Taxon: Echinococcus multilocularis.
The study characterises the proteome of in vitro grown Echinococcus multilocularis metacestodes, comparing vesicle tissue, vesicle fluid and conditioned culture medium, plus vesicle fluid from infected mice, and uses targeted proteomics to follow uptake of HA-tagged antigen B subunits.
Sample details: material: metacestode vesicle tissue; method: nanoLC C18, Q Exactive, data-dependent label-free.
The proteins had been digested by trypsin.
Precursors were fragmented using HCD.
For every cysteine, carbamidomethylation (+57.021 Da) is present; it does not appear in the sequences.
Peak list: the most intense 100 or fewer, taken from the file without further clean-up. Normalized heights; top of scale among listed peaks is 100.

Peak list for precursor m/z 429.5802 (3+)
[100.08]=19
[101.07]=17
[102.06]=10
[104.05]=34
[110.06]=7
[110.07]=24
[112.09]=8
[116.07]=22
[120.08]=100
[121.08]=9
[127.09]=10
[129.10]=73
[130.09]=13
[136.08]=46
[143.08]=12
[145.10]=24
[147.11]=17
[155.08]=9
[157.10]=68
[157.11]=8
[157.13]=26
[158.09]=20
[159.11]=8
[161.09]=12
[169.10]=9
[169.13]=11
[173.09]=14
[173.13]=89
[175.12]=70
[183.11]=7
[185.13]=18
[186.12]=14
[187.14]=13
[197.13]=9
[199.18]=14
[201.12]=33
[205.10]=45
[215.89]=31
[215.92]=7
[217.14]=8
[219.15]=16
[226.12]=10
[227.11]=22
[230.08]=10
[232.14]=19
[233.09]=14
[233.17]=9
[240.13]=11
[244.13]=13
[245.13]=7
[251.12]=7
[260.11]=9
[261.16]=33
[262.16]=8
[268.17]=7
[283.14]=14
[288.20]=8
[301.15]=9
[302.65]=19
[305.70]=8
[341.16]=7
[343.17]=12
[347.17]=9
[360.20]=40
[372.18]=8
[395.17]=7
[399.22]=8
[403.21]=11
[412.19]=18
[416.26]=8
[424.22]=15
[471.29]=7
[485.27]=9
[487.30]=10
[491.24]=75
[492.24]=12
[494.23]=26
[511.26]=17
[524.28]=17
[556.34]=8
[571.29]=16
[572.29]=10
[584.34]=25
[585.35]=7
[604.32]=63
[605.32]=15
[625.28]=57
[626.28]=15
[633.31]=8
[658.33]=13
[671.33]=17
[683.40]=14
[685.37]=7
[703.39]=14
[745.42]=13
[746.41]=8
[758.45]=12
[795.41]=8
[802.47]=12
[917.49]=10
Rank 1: LAGKDVVLMQGR (0.99)
Molecular formula: C55H99N17O16S; Explained intensity: 29%; Bond coverage: 9 of 11; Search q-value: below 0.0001; Protein: Purine nucleoside phosphorylase (A0A068Y2F6); Protein positions: 70-81; Stretches of unproven order: L1-A2, G3-K4
Fragment annotation:
175.12	y1
232.14	y2
360.20	y3
491.24	y4
604.32	y5
703.39	y6
802.47	y7
917.49	y8
185.13	b2
485.27	b5
584.34	b6
683.40	b7
158.09	y1-NH3
343.17	y3-NH3
157.13	a2
556.34	a6
301.15	GKD internal
372.18	AGKD internal
101.07	Q immonium
104.05	M immonium
112.09	R-NH3 immonium
492.24	y4 iso1
585.35	b6 iso1
605.32	y5 iso1